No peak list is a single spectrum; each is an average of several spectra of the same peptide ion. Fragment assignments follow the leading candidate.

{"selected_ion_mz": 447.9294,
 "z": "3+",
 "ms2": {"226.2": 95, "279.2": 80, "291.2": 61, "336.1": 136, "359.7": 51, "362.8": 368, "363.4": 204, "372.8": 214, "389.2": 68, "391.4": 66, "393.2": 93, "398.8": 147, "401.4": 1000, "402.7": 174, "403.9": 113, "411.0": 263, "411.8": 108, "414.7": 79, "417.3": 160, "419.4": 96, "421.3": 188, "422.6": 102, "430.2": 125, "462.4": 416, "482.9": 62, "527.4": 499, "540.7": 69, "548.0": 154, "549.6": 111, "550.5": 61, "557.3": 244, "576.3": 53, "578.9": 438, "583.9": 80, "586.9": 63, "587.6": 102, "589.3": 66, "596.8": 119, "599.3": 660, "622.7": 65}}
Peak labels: 279.2 (y5 2+), 291.2 (b6-H2O 2+), 393.2 (b8 2+), 401.4 (y3), 462.4 (b10-H2O 2+), 557.3 (y5), 599.3 (b6)
Ranking: {"AISDLVADGVLIR": "probable"}
PTMs: none
Cleavages seen: 3 of 12
Protein: Probable fructoselysine utilization operon transcriptional repressor (frlR, P45544)
Position in protein: 55-67
Taxon: Escherichia coli

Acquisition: Sample source (organism): Escherichia coli. Fragmentation | CID. MS2 resolution: low (0.5 m/z tolerance).